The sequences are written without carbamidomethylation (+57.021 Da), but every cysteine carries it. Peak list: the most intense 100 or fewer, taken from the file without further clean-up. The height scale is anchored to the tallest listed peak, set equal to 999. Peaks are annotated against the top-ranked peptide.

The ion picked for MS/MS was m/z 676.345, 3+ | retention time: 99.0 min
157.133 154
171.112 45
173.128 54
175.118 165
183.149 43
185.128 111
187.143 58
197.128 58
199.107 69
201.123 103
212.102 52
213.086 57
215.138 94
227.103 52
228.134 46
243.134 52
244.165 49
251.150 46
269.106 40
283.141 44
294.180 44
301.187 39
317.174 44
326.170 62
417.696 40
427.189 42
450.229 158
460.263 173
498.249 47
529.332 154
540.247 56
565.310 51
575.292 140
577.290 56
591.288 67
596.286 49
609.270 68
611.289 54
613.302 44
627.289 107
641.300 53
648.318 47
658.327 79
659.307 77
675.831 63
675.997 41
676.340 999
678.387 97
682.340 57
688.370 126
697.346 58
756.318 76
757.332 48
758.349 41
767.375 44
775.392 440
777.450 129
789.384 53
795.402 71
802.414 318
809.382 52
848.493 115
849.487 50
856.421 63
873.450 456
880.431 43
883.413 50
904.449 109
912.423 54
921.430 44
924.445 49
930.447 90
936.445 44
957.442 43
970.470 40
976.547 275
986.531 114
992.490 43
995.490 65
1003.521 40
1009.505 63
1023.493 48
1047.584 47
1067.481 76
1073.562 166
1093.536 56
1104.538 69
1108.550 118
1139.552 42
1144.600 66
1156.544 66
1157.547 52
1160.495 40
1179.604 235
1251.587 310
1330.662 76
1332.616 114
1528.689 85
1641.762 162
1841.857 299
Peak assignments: 175.118 = y1, 460.263 = y3, 575.292 = y4, 688.370 = y5, 802.414 = y6, 873.450 = y7, 986.531 = y8, 1073.562 = y9, 1144.600 = y10, 1330.662 = y12, 697.346 = b7, 883.413 = b9, 856.421 = y7-NH3, 676.340 = precursor(3+)
Peptide call: VDISPNAGEASLANLDWVR (confidence 0.99)
Molecular formula: C88H139N25O30
Explained intensity: 30%
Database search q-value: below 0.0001
Order not shown by the fragments: V1-A7, G8-E9, W17-V18

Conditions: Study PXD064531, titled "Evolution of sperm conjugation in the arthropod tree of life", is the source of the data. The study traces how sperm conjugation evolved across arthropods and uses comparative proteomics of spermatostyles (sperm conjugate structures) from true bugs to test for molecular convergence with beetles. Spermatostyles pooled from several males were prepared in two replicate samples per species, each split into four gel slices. Recorded for this sample: organism: Cuerna striata; material: spermatostyles (pooled from several males); extract: SDS-PAGE gel slice, in-gel tryptic digest; fraction: gel slice 3. Digested with trypsin. Instrument used: Orbitrap Fusion Lumos.